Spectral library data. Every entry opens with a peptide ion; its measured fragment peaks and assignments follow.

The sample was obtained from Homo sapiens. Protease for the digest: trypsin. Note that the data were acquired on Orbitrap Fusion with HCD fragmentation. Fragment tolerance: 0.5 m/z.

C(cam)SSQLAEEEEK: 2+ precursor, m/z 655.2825
147.04	24	y1
156.95	36	?
175.07	35	?
181.11	15	?
220.11	50	a2
247.99	59	b2
258.17	19	?
259.10	15	?
276.19	16	y2
300.05	16	?
317.12	37	b3-H2O
335.15	23	b3
352.13	17	?
394.65	17	?
405.36	14	?
412.21	15	?
421.10	15	?
445.04	20	b4-H2O
446.17	16	?
448.11	21	?
463.08	32	b4
464.14	19	?
483.94	23	?
487.31	19	?
496.05	16	?
497.94	18	?
502.57	26	?
514.63	18	?
523.00	27	?
532.84	18	?
534.15	26	y4
542.11	14	?
543.11	14	?
548.28	16	?
549.91	31	?
553.16	17	?
561.10	21	?
572.04	14	?
573.69	15	?
576.07	22	b5
584.91	17	?
592.51	30	?
596.12	15	?
601.00	24	?
602.19	14	?
603.53	14	?
610.74	21	?
619.43	14	?
620.78	18	?
637.16	19	?
645.30	20	?
646.51	47	parent-H2O(2+)
663.16	38	y5
697.79	24	?
734.28	100	y6
735.29	36	y6 13C
828.14	16	?
847.49	69	y7
848.39	26	y7 13C
958.52	26	?
975.65	19	?
1027.43	15	?
1062.54	58	y9
1063.47	34	y9 13C
Confidence: very high, 99%

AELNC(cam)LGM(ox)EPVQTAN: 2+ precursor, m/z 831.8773
171.05	42	?
173.09	34	a2
185.08	27	?
187.02	36	?
197.08	29	?
201.01	82	b2
204.09	67	y2
212.15	54	?
228.09	38	?
274.29	27	?
275.15	31	?
284.12	26	?
305.08	36	y3
314.05	41	b3
325.14	60	?
357.22	34	?
375.00	32	?
391.21	27	?
398.20	45	?
408.28	52	?
415.11	56	?
426.09	29	?
428.23	34	b4
433.27	34	y4
445.20	38	?
482.98	27	?
497.21	35	?
511.87	28	?
516.09	28	?
528.40	32	?
537.14	37	?
570.94	66	?
577.14	27	?
588.27	31	b5
590.22	26	?
612.26	74	?
629.29	61	y6
630.27	34	?
631.59	27	?
656.31	47	?
658.56	36	?
667.63	29	?
688.66	28	?
701.26	35	b6
741.35	34	?
758.05	27	?
759.28	38	?
795.22	36	?
813.38	29	?
814.36	100	?
815.34	28	?
846.37	38	?
905.38	37	y8
930.47	28	?
969.39	27	?
970.35	30	?
1034.38	69	b9
1035.30	44	b9 13C
1060.51	61	?
1103.54	41	?
1140.51	92	?
1141.54	99	?
1142.49	34	?
1230.53	57	b11
Confidence: very high, 99%